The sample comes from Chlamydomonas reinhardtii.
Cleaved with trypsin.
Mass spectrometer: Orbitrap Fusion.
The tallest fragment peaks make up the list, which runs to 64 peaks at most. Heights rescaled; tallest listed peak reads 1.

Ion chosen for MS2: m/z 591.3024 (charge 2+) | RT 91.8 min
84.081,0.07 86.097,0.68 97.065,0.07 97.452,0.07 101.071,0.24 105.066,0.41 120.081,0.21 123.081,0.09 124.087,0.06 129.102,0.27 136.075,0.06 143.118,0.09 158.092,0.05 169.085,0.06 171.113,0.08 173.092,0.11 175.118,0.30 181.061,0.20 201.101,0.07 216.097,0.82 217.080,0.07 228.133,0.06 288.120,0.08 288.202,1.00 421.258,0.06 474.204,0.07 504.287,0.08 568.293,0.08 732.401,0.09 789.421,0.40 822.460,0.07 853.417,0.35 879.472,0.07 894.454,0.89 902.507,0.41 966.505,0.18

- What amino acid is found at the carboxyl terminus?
  R, arginine.

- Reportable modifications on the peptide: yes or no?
  Yes. Modification entry: oxidation on M7.

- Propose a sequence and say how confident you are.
  SQLGLDM[Oxidation]FVR
Match confidence: very high, 99%

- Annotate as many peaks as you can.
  {"86.10": "immonium L/I", "101.07": "immonium Q", "120.08": "immonium F", "158.09": "y1-NH3", "175.12": "y1", "216.10": "b2", "421.26": "y3", "568.29": "y4", "732.40": "y6-CH4SO", "789.42": "y7-CH4SO", "853.42": "y7", "902.51": "y8-CH4SO", "966.51": "y8"}

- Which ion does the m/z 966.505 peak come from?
  The annotation at m/z 966.505 is y8, which stands for the last 8 residues (LGLDMFVR), charge 1+.

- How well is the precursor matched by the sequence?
  A theoretical m/z of 591.3028 puts the error at -0.7 ppm.